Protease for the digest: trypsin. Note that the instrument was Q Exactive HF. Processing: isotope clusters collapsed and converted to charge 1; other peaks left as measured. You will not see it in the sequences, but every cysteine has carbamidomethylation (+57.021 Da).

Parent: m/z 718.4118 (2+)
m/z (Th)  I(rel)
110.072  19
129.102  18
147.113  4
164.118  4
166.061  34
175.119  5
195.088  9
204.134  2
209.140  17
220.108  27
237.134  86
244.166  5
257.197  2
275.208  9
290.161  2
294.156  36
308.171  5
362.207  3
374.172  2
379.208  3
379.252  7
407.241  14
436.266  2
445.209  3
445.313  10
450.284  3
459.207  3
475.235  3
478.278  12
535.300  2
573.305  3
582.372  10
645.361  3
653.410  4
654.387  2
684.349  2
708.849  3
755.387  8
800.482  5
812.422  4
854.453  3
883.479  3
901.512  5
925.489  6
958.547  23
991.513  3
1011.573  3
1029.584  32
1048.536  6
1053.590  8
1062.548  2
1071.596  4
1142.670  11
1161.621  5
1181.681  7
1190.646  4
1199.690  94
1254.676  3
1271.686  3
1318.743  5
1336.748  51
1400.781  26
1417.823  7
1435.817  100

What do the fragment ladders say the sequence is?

The precursor, m/z 718.4118 with charge state 2+, has neutral mass 1434.809 Da.

We read the y series from the C-terminus, starting from water plus a proton (19.018):
y1 147.113: +128.095 = K
y2 275.208: +128.095 = K
y4 445.313: +170.105 = maybe A + V, or G + L/I; order not shown
y5 582.372: +137.059 = H
y6 653.410: +71.038 = A
y7 800.482: +147.072 = F
y9 958.547: +158.065 = maybe A + S, or G + T; order not shown
y10 1029.584: +71.037 = A
y11 1142.670: +113.086 = L/I
y12 1199.690: +57.020 = G
y13 1336.748: +137.058 = H
Mass difference, last y ion to MH+: 99.07 = V

b series | from N-terminus | start H+ (1.007):
b2 237.134: +236.127 = maybe H + V; order not shown
b3 294.156: +57.022 = G
b4 407.241: +113.085 = L/I
b5 478.278: +71.037 = A
b6 535.300: +57.022 = G
b? 854.453: +319.153 = maybe R + Y; order not shown
b? 991.513: +137.060 = H
b? 1048.536: +57.023 = G
b? 1161.621: +113.085 = L/I
Remaining mass between the last b ion and MH+ - H2O: 256.18 = perhaps K + K

The complement of y 800.482 lies 101.04 from b 535.300: T

It matches VHGLAGTFAHGLKK, which is 1434.810 Da by calculation. Caveat: nothing in these steps tells L from I.

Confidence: 0.99
Assignments:
y1: 147.113
y2: 275.208
y4: 445.313
y5: 582.372
y6: 653.410
y7: 800.482
y9: 958.547
y10: 1029.584
y11: 1142.670
y12: 1199.690
y13: 1336.748
b2: 237.134
b3: 294.156
b4: 407.241
b5: 478.278
b6: 535.300
b9: 854.453
b10: 991.513
b11: 1048.536
b12: 1161.621
b13^2: 645.361
y1-H2O: 129.102
y2-H2O: 257.197
y10-H2O: 1011.573
y12-H2O: 1181.681
y13-H2O: 1318.743
a2: 209.140
a5: 450.284
precursor: 1435.817
internal-HG: 195.088
internal-HGL: 308.171
internal-HGLA: 379.208
internal-HGLK: 436.266
Imm-H: 110.072